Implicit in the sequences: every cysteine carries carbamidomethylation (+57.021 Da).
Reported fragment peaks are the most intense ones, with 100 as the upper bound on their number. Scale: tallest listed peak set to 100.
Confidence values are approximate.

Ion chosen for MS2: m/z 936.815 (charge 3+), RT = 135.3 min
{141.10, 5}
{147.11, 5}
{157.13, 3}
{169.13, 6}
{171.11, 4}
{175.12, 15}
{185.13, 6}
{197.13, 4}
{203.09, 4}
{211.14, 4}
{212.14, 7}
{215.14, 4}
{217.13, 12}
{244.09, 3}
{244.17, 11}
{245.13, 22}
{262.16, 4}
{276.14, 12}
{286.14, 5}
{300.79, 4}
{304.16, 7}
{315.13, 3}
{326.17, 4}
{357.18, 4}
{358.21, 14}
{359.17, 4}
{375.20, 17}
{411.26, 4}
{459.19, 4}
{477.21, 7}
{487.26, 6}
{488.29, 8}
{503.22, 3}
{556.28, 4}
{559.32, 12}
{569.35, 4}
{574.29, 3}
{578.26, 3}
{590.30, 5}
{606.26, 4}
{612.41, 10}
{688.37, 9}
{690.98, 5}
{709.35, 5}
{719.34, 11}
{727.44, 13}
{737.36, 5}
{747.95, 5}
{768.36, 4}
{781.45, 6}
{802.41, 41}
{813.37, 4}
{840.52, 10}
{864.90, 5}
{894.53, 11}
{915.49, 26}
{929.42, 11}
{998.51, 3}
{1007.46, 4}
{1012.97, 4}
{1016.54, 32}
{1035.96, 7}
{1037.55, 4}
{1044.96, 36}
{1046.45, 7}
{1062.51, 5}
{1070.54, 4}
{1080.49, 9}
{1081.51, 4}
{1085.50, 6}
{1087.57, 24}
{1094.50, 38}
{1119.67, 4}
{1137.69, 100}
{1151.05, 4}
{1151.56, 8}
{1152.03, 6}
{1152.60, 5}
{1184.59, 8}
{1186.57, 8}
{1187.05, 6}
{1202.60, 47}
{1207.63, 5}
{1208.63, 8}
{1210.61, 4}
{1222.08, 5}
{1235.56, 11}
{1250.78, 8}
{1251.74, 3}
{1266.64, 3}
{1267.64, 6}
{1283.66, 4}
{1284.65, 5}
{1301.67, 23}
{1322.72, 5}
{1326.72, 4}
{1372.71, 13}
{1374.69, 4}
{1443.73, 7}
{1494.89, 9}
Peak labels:
- 1202.60: y11
- 802.41: y7
- 1016.54: y9
- 915.49: y8
- 1087.57: y10
- 1301.67: y12
- 375.20: y3
- 175.12: y1
- 1372.71: y13
- 559.32: y5
- 688.37: y6
- 1184.59: y11-H2O
- 488.29: y4
- 1443.73: y14
- 304.16: y2
- 286.14: AVD internal
- 1284.65: y12-NH3
- 1283.66: y12-H2O
- 1070.54: y10-NH3
- 357.18: INE internal
- 244.09: GDA internal
- 315.13: NEA internal
Top candidate: AEVLHGDAESSGVLAAVDATINEALAER
Reliability: good
Runners-up: none close
Chemical formula: C118H194N34O45
Share of listed intensity explained: 33%
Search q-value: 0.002
Species: Rattus norvegicus
Observed mass: 2807.423 Da
Specificity: one end was not made by the enzyme

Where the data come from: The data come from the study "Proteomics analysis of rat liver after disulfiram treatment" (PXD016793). The sample was prepared from Rattus norvegicus. Recorded for this sample: strain: Sprague-Dawley; material: liver; treatment: none (standard diet alone); dose: 0 mg/kg body weight; medium: standard diet; time: 12 weeks. Proteolysis was carried out with trypsin. For these measurements the instrument was Q Exactive and fragmentation was done by HCD.